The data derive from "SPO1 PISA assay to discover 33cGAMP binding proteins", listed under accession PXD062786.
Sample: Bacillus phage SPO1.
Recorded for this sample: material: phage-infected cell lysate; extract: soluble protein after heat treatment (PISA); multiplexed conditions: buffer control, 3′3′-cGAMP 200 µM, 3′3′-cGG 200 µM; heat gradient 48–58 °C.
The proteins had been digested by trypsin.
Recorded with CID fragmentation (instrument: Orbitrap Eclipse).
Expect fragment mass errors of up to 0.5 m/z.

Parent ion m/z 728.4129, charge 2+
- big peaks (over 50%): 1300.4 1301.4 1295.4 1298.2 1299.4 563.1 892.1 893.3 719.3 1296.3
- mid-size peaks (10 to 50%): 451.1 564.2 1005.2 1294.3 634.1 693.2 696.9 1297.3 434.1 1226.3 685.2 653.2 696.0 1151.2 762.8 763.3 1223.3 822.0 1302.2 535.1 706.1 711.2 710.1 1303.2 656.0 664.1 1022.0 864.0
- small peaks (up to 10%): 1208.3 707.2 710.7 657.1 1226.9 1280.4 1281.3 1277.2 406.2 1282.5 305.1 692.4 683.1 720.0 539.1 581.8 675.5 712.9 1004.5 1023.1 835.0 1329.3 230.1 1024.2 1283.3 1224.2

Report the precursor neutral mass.
A neutral mass of 1454.811 Da follows from (m/z − 1.00728) × 2.

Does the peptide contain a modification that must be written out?
The answer is yes: a TMTpro tag on the N-terminus and a TMTpro tag on K7.

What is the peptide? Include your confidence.
1) [+304.2071]-EEAEELK[+304.2071] (very likely, 95%)

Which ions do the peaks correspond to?
451.1	y1
564.2	y2
693.2	y3
893.3	y5
563.1	b2
634.1	b3
763.3	b4
1005.2	b6
406.2	a1
535.1	a2
434.1	b1 or y1-NH3
719.3	precursor-H2O²⁺